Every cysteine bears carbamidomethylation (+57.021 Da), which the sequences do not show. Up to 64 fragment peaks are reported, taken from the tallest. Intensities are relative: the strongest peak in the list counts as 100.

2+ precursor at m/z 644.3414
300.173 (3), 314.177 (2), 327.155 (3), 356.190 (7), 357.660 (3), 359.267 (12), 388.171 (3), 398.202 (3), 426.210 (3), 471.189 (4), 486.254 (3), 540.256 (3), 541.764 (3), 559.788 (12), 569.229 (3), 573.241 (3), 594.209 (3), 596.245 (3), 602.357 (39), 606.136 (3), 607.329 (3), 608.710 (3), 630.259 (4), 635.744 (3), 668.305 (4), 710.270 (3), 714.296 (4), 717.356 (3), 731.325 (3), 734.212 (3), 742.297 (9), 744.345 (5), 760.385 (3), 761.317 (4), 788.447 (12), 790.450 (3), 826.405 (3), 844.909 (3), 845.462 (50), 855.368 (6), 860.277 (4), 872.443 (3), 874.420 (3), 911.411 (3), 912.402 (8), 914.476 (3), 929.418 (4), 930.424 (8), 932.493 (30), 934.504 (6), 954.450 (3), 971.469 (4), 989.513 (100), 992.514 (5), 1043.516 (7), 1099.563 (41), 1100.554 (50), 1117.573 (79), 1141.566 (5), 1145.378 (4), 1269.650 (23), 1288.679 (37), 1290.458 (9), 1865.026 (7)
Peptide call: GIQGSGWGWLVK
Conf.: near certain, 99%
Formula: C61H90N16O15
Calculated mass: 1286.6772 Da
Error: -6.9 ppm
Backbone bonds with an ion: 8 of 11
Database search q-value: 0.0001
From protein: Superoxide dismutase (PDIGIT_LOCUS9213, A0A9W4UK25)
Protein positions: 157-168
Precursor neutral mass: 1286.668 Da
Peptide ends: one end was not made by the enzyme
Residues whose order the peaks leave open: G1-I2, G8-W9, L10-V11
Peak labels: 359.267 is y3 +LVK | 602.357 is y5 +GW | 788.447 is y6 +W | 845.462 is y7 +G | 932.493 is y8 +S | 989.513 is y9 +G | 1117.573 is y10 +Q | 356.190 is b4 | 929.418 is b9 | 1141.566 is b11 +LV | 914.476 is y8-H2O | 486.254 is y9-H2O^2 | 1099.563 is y10-H2O | 1100.554 is y10-NH3 | 668.305 is b7-H2O | 911.411 is b9-H2O | 912.402 is b9-NH3

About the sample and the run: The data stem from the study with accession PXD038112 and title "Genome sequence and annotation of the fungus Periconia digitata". Organism of origin: Periconia digitata. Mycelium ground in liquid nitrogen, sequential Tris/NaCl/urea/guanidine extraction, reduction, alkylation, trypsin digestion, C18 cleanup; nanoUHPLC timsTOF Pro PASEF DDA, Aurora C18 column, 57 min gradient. Sample conditions: strain: Y3 (CNCM I-4278); material: mycelium. The proteins underwent trypsin digestion. Source instrument: timsTOF Pro.